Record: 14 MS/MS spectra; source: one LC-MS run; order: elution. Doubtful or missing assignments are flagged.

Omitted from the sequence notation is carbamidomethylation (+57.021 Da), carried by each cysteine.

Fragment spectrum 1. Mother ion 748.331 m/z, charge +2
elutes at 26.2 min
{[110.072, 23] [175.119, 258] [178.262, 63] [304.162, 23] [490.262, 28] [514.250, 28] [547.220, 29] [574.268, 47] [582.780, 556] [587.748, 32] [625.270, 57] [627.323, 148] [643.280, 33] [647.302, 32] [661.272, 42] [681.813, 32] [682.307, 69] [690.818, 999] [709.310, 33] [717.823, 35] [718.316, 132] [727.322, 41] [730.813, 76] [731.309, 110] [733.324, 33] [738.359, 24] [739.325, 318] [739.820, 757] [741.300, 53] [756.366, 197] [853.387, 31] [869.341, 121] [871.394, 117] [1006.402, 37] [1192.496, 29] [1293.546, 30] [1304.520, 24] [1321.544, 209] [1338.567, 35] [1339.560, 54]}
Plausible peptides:
1. DSEHRDEHSVER [near certain]
Taxon: Rhizobium etli
Observed mass: 1494.647 Da
Order not fixed by the main ion series: none
Fragment annotation:
y1 175.119
y2 304.162
y4 490.262
y5 627.323
y6 756.366
y7 871.394
y8++ 514.250
y9++ 582.780
y10++ 647.302
y11++ 690.818
b5 625.270
b7 869.341
b8 1006.402
b9++ 547.220
b10 1192.496
b11 1321.544
b11++ 661.272
y6-H2O 738.359
y7-H2O 853.387
y9-NH3++ 574.268
y11-H2O++ 681.813
y11-NH3++ 682.307
b10-H2O++ 587.748
b11-NH3 1304.520
a11 1293.546
prec-H2O++ 739.325
prec-NH3++ 739.820
imm. H 110.072

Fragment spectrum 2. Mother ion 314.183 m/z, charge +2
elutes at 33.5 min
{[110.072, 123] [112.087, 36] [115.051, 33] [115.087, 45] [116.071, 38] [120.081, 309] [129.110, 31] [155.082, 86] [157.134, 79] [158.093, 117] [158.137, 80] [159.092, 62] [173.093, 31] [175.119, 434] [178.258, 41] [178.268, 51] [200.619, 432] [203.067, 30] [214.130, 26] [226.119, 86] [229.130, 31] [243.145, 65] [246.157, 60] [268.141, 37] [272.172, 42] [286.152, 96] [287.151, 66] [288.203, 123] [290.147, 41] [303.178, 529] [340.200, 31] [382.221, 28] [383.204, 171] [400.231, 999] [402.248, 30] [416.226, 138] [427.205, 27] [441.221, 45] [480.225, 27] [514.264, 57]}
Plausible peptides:
1. GGLPGAR [near certain]
Taxon: Rhizobium etli
Observed mass: 626.351 Da
Order not fixed by the main ion series: none
Fragment annotation:
y1 175.119
y2 246.157
y3 303.178
y4 400.231
y4++ 200.619
b2 115.051
y1-NH3 158.093
y2-NH3 229.130
y3-NH3 286.152
y4-H2O 382.221
y4-NH3 383.204
int. PG 155.082
int. PGA 226.119
imm. R-NH3 112.087

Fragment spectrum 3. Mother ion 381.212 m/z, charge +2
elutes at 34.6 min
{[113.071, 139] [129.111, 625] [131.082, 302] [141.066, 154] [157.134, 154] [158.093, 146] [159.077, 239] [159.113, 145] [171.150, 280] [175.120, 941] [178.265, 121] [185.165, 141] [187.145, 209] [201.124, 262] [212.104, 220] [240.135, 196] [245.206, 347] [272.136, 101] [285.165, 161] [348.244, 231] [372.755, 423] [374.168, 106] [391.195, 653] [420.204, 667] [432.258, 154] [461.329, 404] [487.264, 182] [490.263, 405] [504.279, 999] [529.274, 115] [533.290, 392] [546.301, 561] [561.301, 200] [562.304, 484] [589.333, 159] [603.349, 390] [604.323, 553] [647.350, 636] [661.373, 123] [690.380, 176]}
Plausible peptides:
1. GTVLSER [toss-up]
2. ASVISER [long shot]
3. SALVTDR [long shot]
More than one sequence is compatible with the scan.
Observed mass: 760.409 Da
Fragment annotation (top candidate):
y1 175.120
y3 391.195
y4 504.279
y5 603.349
b2 159.077
y1-NH3 158.093
y3-NH3 374.168
b2-H2O 141.066
b3-H2O 240.135
a2 131.082

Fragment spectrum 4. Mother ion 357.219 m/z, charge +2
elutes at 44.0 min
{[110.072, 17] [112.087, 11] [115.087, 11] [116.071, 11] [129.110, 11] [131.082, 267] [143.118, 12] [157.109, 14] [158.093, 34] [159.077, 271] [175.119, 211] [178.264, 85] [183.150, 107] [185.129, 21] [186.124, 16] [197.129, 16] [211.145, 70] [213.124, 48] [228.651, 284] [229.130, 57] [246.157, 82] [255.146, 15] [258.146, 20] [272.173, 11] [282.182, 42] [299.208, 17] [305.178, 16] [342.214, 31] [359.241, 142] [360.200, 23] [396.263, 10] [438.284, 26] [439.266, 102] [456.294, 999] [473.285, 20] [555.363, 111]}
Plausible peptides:
1. SAVPLAR [near certain]
Taxon: Rhizobium etli
Observed mass: 712.423 Da
Order not fixed by the main ion series: S1-A2
Fragment annotation:
y1 175.119
y2 246.157
y3 359.241
y4 456.294
y4++ 228.651
y5 555.363
b2 159.077
b3 258.146
y1-H2O 157.109
y1-NH3 158.093
y2-NH3 229.130
y3-NH3 342.214
y4-H2O 438.284
y4-NH3 439.266
a2 131.082
int. PL-CO 183.150
int. LA 185.129
int. VP 197.129
int. PL 211.145
int. PLA 282.182
imm. R-NH3 112.087

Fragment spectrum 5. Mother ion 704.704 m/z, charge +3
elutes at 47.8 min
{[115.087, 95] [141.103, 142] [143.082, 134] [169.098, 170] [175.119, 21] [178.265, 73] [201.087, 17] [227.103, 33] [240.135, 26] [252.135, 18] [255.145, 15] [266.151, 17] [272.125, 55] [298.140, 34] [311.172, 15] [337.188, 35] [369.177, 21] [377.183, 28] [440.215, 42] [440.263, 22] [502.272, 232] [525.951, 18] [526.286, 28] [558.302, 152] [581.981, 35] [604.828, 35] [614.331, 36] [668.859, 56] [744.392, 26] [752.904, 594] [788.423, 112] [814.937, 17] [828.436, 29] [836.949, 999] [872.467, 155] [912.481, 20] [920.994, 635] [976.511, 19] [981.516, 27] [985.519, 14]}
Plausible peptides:
1. AAEPAPAPAQARPQQSTPAPR [near certain]
Taxon: Rhizobium etli
Observed mass: 2111.090 Da
Order not fixed by the main ion series: P8-A9, A11-R12, P13-T17, P18-P20
Fragment annotation:
y1 175.119
y4 440.263
y9 981.516
y11++ 604.828
y12++ 668.859
y14++ 752.904
y15++ 788.423
y16++ 836.949
y17++ 872.467
y18++ 920.994
y18+++ 614.331
y19++ 985.519
b2 143.082
b3 272.125
b4 369.177
b5 440.215
y2-NH3 255.145
y14-NH3++ 744.392
y16-NH3++ 828.436
y18-NH3++ 912.481
y19-H2O++ 976.511
a2 115.087
int. PA-CO 141.103
int. PA 169.098
int. AE 201.087
int. EP 227.103
int. APA 240.135
int. PAP 266.151
int. AEP 298.140
int. PAPA 337.188

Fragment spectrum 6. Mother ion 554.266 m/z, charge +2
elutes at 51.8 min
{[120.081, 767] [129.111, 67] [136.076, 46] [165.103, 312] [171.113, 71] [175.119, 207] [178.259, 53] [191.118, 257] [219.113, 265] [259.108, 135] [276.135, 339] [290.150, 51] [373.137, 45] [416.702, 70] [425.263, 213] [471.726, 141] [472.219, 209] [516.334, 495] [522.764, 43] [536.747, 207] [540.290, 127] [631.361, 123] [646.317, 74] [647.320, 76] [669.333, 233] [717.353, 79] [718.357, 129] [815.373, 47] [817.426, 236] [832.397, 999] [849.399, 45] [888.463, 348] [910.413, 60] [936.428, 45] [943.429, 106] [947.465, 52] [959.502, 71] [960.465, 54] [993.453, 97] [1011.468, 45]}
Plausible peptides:
1. FQYEDHIR [near certain]
Taxon: Rhizobium etli
Observed mass: 1106.517 Da
Order not fixed by the main ion series: F1-Q2, H6-I7
Fragment annotation:
y1 175.119
y3 425.263
y4 540.290
y5 669.333
y6 832.397
y6++ 416.702
b2 276.135
y6-NH3 815.373
y7-NH3 943.429
y7-H2O++ 471.726
y7-NH3++ 472.219
b2-NH3 259.108
imm. F 120.081
imm. Y 136.076

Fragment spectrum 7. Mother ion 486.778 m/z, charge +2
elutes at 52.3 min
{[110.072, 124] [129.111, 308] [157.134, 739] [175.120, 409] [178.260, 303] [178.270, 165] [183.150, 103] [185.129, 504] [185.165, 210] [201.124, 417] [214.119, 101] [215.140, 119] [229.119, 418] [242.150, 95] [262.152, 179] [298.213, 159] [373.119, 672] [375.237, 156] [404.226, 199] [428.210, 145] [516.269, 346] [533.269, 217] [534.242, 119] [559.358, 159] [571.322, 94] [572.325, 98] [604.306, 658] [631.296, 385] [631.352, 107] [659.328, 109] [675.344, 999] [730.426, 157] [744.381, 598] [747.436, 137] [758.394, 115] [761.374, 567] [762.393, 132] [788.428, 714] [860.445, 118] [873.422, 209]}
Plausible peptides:
1. AIIAAEASAR [near certain]
Taxon: Rhizobium etli
Observed mass: 971.541 Da
Order not fixed by the main ion series: A1-I2, A7-A9
Fragment annotation:
y1 175.120
y4 404.226
y5 533.269
y6 604.306
y7 675.344
y8 788.428
b2 185.129
b3 298.213
a2 157.134
Probable second peptide in the scan: VEIDGHFR/2 at m/z 486.75, with b2 229.119, y4 516.269, y5 631.296, y6 744.381, y7 873.422

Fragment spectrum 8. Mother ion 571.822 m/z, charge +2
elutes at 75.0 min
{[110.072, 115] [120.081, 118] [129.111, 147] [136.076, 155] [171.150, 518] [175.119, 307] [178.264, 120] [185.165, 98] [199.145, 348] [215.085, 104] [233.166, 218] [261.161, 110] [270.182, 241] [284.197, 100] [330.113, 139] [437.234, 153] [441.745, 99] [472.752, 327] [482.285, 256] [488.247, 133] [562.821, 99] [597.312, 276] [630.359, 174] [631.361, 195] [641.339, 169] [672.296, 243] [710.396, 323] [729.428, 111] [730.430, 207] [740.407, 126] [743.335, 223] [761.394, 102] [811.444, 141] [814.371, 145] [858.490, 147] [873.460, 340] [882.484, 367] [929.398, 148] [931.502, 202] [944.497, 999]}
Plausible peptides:
1. VVAYIDHLGR [near certain]
Taxon: Rhizobium etli
Observed mass: 1141.629 Da
Order not fixed by the main ion series: H7-G9
Fragment annotation:
y1 175.119
y4 482.285
y5 597.312
y6 710.396
y7 873.460
y7++ 437.234
y8 944.497
y8++ 472.752
b2 199.145
b3 270.182
a2 171.150
prec-H2O++ 562.821
imm. H 110.072
imm. Y 136.076

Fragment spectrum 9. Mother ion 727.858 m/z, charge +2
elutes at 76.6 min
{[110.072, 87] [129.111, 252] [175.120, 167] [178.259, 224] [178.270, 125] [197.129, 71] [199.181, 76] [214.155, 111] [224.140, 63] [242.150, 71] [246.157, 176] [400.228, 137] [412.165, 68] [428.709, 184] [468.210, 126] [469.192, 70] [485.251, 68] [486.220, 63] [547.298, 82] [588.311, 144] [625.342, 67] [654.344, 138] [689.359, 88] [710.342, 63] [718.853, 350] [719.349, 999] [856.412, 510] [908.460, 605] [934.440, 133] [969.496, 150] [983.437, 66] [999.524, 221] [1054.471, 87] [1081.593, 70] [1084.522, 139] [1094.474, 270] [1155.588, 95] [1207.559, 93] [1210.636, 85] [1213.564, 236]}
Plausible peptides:
1. QLEDIHMNVEAR [near certain]
Taxon: Rhizobium etli
Observed mass: 1453.701 Da
Order not fixed by the main ion series: Q1-L2, N8-E10
Fragment annotation:
y1 175.120
y2 246.157
y5 588.311
y6 719.349
y7 856.412
y7++ 428.709
y8 969.496
y8++ 485.251
y9 1084.522
y10 1213.564
b2 242.150
b4 486.220
b2-H2O 224.140
b4-H2O 468.210
b4-NH3 469.192
a2 214.155
prec-H2O++ 718.853
imm. H 110.072

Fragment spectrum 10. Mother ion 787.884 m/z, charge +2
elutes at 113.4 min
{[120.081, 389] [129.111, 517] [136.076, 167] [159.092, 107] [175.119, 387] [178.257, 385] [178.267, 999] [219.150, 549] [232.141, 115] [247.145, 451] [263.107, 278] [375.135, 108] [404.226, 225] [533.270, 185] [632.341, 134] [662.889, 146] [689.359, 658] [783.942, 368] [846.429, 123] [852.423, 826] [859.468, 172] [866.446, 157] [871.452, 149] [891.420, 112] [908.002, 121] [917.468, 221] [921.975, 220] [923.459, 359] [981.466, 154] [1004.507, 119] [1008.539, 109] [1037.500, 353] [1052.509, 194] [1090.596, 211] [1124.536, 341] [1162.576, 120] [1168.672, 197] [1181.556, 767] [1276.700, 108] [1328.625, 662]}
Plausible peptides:
1. VFFGSNAYGVEAASR [near certain]
Taxon: Rhizobium etli
Observed mass: 1573.753 Da
Order not fixed by the main ion series: V1-F2, A12-S14
Fragment annotation:
y1 175.119
y4 404.226
y5 533.270
y6 632.341
y7 689.359
y8 852.423
y9 923.459
y10 1037.500
y11 1124.536
y12 1181.556
y13 1328.625
b2 247.145
a2 219.150
imm. F 120.081
imm. Y 136.076

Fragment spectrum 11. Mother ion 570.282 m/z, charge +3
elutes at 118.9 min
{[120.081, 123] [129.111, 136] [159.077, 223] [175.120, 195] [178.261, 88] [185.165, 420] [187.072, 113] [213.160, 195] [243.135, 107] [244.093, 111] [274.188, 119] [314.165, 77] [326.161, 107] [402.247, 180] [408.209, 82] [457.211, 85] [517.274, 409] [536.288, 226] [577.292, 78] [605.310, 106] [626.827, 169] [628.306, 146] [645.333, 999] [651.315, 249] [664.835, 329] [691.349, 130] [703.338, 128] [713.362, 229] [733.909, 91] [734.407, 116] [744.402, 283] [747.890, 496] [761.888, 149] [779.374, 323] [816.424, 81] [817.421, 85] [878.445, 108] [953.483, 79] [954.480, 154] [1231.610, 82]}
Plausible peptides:
1. DAPPPPFDQVQDQVR [near certain]
Taxon: Rhizobium etli
Observed mass: 1707.824 Da
Order not fixed by the main ion series: D1-A2, P6-Q9
Fragment annotation:
y1 175.120
y2 274.188
y3 402.247
y4 517.274
y5 645.333
y6 744.402
y10 1231.610
y11++ 664.835
y12++ 713.362
y13++ 761.888
b2 187.072
y5-NH3 628.306
y5-H2O++ 314.165
a2 159.077
int. DQ 244.093
int. PPFD 457.211
int. PPPPF 536.288
int. PPPPFD 651.315
imm. F 120.081

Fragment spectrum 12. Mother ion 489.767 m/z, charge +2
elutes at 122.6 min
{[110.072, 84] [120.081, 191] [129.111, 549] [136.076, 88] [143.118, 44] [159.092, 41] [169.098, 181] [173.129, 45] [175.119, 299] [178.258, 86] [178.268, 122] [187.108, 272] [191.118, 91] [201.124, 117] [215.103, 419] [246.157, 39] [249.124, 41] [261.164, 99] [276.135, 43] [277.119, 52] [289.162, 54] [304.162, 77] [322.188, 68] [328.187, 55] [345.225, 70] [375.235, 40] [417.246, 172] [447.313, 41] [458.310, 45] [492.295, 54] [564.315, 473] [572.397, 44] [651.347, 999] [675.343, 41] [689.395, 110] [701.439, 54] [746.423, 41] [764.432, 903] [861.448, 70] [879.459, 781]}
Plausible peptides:
1. VDLSFIER [near certain]
Taxon: Rhizobium etli
Observed mass: 977.519 Da
Order not fixed by the main ion series: none
Fragment annotation:
y1 175.119
y2 304.162
y3 417.246
y4 564.315
y5 651.347
y6 764.432
y7 879.459
b2 215.103
b3 328.187
y6-H2O 746.423
y7-H2O 861.448
a2 187.108
int. LS-CO 173.129
int. LS 201.124
imm. F 120.081

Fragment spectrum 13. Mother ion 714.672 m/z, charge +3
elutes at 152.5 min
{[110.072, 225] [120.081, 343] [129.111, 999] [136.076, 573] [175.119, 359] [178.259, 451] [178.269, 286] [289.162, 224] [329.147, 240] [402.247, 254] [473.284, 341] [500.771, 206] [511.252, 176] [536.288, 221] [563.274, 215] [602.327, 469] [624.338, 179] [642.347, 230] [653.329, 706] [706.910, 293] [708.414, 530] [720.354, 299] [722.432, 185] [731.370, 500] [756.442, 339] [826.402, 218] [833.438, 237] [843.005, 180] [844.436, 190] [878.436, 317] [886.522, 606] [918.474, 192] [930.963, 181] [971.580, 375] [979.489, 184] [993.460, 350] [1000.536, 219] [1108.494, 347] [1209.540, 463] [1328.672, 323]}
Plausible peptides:
1. QEALSLYQTDDFEEALNR [near certain]
Taxon: Rhizobium etli
Observed mass: 2140.994 Da
Order not fixed by the main ion series: Q1-A3, L4-L6, Y7-Q8
Fragment annotation:
y1 175.119
y2 289.162
y3 402.247
y4 473.284
y5 602.327
y6 731.370
y7 878.436
y8 993.460
y9 1108.494
y10 1209.540
b3 329.147
b6 642.347
b5-H2O 511.252
b6-H2O 624.338
imm. F 120.081
imm. Y 136.076

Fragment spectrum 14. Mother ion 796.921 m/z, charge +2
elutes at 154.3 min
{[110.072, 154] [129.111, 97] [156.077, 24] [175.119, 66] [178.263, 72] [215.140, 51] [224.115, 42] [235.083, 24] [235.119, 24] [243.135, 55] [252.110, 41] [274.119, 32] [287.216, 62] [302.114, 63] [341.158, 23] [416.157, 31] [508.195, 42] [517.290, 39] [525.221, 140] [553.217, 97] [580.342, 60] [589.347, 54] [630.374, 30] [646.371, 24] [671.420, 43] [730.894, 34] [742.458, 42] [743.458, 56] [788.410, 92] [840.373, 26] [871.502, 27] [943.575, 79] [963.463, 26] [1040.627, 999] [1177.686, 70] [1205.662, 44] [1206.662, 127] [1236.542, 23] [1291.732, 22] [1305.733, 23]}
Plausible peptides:
1. DWNHPSIIIWGVR [near certain]
Taxon: Rhizobium etli
Observed mass: 1591.827 Da
Order not fixed by the main ion series: D1-W2, S6-I7, W10-V12
Fragment annotation:
y1 175.119
y4 517.290
y5 630.374
y6 743.458
y8 943.575
y9 1040.627
y10 1177.686
y10++ 589.347
y11 1291.732
y11++ 646.371
b2 302.114
b3 416.157
b4 553.217
b8 963.463
y10-H2O++ 580.342
y12-NH3++ 730.894
a2 274.119
a4 525.221
prec-NH3++ 788.410
int. NH-CO 224.115
int. HP 235.119
int. NH 252.110
imm. H 110.072

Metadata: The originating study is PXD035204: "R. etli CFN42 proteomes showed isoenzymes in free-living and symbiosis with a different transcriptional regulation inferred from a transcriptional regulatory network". Sample: Rhizobium etli CFN 42. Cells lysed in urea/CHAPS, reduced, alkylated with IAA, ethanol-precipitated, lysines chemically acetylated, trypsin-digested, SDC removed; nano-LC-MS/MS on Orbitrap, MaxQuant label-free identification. Digestion enzyme: trypsin. Instrument: LTQ (fragmentation by HCD).